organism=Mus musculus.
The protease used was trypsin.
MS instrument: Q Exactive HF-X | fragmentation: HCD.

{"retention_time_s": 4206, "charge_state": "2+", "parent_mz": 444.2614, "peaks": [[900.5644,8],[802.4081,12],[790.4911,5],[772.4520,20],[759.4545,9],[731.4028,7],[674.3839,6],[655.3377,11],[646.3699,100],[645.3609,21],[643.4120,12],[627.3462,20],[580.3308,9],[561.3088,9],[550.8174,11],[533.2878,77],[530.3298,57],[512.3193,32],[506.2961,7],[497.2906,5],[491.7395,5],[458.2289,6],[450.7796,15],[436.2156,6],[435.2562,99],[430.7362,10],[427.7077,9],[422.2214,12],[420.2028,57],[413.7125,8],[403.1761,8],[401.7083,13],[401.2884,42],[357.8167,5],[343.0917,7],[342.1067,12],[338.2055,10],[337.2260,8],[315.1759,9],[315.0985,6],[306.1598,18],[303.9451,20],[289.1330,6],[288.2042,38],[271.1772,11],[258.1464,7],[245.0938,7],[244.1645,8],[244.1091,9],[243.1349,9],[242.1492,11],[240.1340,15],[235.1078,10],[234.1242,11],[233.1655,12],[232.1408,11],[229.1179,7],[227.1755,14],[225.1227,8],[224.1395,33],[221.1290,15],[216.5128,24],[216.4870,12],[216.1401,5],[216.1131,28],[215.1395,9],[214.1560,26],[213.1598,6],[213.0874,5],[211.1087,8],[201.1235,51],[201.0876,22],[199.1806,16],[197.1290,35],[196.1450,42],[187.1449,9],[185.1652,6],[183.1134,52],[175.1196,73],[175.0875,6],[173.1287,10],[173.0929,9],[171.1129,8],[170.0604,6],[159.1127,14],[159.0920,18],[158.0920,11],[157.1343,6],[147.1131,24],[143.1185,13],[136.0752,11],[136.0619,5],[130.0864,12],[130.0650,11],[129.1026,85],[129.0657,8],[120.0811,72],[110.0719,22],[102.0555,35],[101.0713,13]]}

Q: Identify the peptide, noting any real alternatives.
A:
1) QLLLNMR	99%

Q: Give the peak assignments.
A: a1 = 101.0713; y1-NH3 = 158.0920; y1 = 175.1196; a2 = 214.1560; b2-H2O = 224.1395; b2-NH3 = 225.1227; b2 = 242.1492; y2-NH3 = 289.1330; y2 = 306.1598; y5-NH3 2+ = 315.1759; b3-H2O = 337.2260; b3-NH3 = 338.2055; y3-NH3 = 403.1761; y3 = 420.2028; precursor-H2O 2+ = 435.2562; y4 = 533.2878; y5 = 646.3699; y6 = 759.4545

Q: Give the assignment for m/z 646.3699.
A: The ion observed at m/z 646.3699 is y5. It represents the last 5 residues (LLNMR), charge 1+.

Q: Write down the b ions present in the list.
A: b2.

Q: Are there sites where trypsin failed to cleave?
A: It has none.

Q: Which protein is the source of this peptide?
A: Tyrosine-protein phosphatase non-receptor type 2 (Ptpn2, Q06180), residues 246 to 252.